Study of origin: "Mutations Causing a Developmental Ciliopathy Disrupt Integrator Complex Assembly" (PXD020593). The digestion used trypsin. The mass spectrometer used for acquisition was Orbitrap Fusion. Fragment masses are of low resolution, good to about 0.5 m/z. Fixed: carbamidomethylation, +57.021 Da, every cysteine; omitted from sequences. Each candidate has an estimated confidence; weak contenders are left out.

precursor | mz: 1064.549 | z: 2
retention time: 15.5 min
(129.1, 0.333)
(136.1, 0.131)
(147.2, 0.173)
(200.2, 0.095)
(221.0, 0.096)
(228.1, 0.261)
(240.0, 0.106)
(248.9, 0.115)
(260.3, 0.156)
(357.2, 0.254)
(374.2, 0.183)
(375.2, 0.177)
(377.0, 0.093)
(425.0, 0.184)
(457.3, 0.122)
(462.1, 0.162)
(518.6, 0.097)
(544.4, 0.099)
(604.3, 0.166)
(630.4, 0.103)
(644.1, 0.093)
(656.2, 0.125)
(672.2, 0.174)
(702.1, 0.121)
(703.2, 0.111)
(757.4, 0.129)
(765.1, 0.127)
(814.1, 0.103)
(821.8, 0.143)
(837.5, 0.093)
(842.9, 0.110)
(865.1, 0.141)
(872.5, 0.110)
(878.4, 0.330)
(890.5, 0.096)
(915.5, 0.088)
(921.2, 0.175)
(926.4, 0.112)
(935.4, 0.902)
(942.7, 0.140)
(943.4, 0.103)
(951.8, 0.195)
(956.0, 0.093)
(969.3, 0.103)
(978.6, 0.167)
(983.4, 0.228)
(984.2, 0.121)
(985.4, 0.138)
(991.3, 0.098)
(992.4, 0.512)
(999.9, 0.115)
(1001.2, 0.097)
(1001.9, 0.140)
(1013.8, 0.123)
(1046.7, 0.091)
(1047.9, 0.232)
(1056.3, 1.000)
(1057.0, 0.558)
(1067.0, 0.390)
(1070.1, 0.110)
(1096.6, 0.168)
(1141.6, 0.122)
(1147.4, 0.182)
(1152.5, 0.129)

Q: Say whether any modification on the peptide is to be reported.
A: No modifications to list.

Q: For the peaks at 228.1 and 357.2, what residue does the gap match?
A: The step is 129.1; glutamate (E) has residue mass 129.0 and matches it.

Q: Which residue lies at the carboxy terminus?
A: K, that is, lysine.

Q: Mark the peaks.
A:
mz,ion
147.2,y1 +K
260.3,y2 +L
374.2,y3 +N
544.4,y5 +GI
672.2,y6 +Q
644.1,y11 2+
228.1,b2 +LN
357.2,b3 +E
878.4,b15 2+
935.4,b16 2+ +N
129.1,y1-H2O
200.2,a2

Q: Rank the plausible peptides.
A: LNEVEEKERAEEQGINLK (high, 99%)

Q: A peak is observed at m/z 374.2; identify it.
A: m/z 374.2 = y3; the last 3 residues (NLK), charge 1+.

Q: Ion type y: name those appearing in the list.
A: y1, y2, y3, y5, y6 and y11.